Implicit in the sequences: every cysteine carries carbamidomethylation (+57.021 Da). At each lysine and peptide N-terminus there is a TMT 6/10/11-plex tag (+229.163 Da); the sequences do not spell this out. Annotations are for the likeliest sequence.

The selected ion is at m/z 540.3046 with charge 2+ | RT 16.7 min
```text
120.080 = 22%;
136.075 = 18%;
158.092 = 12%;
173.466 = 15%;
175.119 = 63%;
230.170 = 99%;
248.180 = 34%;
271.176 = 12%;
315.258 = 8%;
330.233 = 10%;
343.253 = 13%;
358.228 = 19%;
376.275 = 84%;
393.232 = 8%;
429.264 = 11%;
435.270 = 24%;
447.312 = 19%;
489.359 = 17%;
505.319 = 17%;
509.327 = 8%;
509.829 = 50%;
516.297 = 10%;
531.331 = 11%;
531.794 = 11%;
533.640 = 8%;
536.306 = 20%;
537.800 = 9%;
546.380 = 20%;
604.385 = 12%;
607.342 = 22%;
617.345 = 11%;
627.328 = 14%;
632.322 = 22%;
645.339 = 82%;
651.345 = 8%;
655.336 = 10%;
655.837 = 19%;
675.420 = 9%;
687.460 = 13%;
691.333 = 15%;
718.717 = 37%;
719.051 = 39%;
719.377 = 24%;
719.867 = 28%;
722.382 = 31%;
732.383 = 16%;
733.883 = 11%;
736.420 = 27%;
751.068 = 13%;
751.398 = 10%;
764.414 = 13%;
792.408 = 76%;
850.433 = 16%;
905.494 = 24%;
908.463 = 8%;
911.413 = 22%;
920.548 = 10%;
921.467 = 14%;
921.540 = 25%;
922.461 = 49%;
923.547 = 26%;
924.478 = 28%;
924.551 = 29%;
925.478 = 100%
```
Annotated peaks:
  120.080 F immonium
  158.092 y1-NH3+
  175.119 y1+
  230.170 intact tag
  271.176 y2-NH3+
  330.233 a1+
  358.228 b1+
  429.264 b2+
  435.270 y3+
  516.297 b3+
  531.794 p-NH3++
  617.345 a4+
  627.328 b4-H2O+
  645.339 b4+
  651.345 y5+
  722.382 y6+
  764.414 a5+
  792.408 b5+
  905.494 b6+
Rank 1: QASEFLR (confidence 0.99)
Mods: only the fixed ones; Calculated monoisotopic mass: 1078.5974 Da; Explained intensity: 35%; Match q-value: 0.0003; Residues the ladder does not order: none

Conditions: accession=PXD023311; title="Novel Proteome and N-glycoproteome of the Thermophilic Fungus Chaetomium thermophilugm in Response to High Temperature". Taxonomy: Thermochaetoides thermophila. Sample details: strain: CGMCC 3.17990; material: mycelium; medium: CCM medium; time: 3 days growth; temperature: 30, 50 and 55 °C mixed in one TMT set; fraction: 4. Digestion enzyme: trypsin. Instrument and fragmentation method: Q Exactive Plus, HCD.